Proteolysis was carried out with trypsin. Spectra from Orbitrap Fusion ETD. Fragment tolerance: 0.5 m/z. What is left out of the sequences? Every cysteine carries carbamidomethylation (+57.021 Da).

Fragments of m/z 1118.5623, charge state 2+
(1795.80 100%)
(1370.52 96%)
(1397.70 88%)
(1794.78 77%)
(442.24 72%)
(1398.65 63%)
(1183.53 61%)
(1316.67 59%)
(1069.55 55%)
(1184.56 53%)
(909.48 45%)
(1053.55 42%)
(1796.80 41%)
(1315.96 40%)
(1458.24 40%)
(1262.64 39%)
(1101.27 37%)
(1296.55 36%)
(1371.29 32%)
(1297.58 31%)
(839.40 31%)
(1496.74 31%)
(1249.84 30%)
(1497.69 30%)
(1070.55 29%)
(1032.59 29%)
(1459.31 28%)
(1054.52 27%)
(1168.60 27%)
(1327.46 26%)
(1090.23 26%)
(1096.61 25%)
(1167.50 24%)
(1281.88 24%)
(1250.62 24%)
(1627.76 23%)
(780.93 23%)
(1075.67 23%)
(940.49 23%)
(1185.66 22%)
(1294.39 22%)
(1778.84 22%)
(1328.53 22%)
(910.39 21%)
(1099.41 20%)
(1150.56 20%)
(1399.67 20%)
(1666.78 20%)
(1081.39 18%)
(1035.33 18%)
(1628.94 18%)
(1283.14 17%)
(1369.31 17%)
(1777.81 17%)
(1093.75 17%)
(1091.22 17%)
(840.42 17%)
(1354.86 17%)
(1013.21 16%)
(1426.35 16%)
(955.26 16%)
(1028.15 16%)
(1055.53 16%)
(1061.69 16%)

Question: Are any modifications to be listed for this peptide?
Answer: No modifications to list.

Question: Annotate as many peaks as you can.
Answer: y4 (442.24), b7 (839.40), b7 13C (840.42), y8 (909.48), y8 13C (910.39), b8 (940.49), b9 (1053.55), y9 (1069.55), y9 13C (1070.55), b10-NH3 (1150.56), b10 (1167.50), y10 (1183.53), y10 13C (1184.56), y11 (1296.55), y11 13C (1297.58), b11 (1327.46), b11 13C (1328.53), y12 (1397.70), y12 13C (1398.65), y13 (1496.74), y13 13C (1497.69), y14 (1627.76), y14 13C (1628.94), b14 (1666.78), b15-NH3 (1777.81), b15-NH3 13C (1778.84), b15 (1794.78), b15 13C (1795.80)

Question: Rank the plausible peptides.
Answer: KFTTMMVTLNCPELQPPTK (confidence 99%)

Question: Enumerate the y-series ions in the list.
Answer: y4, y8, y9, y10, y11, y12, y13 and y14.

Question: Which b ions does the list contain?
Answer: b7, b8, b9, b10, b11, b14 and b15.

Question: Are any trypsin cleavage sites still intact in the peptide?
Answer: After K1; 1 in total.